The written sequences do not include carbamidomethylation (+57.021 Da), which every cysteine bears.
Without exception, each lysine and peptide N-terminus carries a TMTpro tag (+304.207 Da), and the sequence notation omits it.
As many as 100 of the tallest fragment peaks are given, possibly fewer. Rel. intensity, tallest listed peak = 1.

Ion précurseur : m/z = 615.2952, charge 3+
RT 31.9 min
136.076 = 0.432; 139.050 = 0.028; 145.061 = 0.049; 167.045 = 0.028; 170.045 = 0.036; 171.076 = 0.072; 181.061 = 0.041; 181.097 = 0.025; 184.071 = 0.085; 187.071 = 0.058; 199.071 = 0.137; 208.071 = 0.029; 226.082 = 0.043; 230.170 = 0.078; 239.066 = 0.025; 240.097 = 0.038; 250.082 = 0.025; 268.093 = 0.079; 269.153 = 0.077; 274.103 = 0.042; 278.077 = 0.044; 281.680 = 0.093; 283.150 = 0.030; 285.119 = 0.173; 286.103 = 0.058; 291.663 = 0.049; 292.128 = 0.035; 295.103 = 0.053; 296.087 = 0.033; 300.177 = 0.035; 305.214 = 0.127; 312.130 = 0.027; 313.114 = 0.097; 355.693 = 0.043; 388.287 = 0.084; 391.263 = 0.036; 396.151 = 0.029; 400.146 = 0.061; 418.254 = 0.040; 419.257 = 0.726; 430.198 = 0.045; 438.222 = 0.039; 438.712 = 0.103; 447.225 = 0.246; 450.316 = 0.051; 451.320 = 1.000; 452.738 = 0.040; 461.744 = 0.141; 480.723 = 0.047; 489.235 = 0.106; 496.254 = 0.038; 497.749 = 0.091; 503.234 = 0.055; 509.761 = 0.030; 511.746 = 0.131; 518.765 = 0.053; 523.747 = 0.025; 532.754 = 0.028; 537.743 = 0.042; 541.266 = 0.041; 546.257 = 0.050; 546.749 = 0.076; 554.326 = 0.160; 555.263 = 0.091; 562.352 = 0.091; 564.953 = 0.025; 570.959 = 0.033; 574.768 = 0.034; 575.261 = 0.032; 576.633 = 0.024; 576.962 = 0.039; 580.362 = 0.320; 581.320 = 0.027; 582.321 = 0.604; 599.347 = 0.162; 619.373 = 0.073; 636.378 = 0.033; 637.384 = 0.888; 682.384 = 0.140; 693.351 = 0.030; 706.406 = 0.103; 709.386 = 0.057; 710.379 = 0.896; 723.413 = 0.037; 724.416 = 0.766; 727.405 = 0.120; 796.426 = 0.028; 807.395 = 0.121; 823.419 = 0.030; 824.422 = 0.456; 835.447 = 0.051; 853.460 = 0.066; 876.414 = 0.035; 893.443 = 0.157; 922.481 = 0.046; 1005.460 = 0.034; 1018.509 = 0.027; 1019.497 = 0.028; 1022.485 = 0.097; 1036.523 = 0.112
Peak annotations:
136.076: imm(Y)
145.061: SG internal
187.071: GE internal
274.103: ESG internal
281.680: y2-H2O++
292.128: YQ internal
305.214: whole tag
391.263: a1
419.257: b1
451.320: y1
461.744: y6-H3PO4++
518.765: y7-H3PO4++
554.326: a2
562.352: y2-H2O
580.362: y2
582.321: b2
619.373: y3-H2O
637.384: y3
682.384: a3
693.351: b3-NH3
706.406: y4-H2O
710.379: b3
724.416: y4
796.426: a4
807.395: b4-NH3
824.422: b4
835.447: y5-H2O
853.460: y5
893.443: b5-H3PO4
922.481: y6-H3PO4
1022.485: b6-H3PO4
1036.523: y7-H3PO4
Best match: NYQNS[+79.9663]ESGEK
Posterior probability: 99%
Modifications: phosphorylation on S5
Formula: C62[13C]14H121N16[15N]4O30P
Precursor error: -0.5 ppm
Intensity explained: 67%
Measured neutral mass: 1842.864 Da
Residues the ladder does not order: none

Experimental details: The biological material was derived from Homo sapiens. Recorded for this sample: run type: fraction series; extract: Fe-NTA phosphopeptide enrichment; fraction: 2. Cleaved with trypsin. The mass spectrometer used was Orbitrap Ascend, with HCD as the fragmentation method.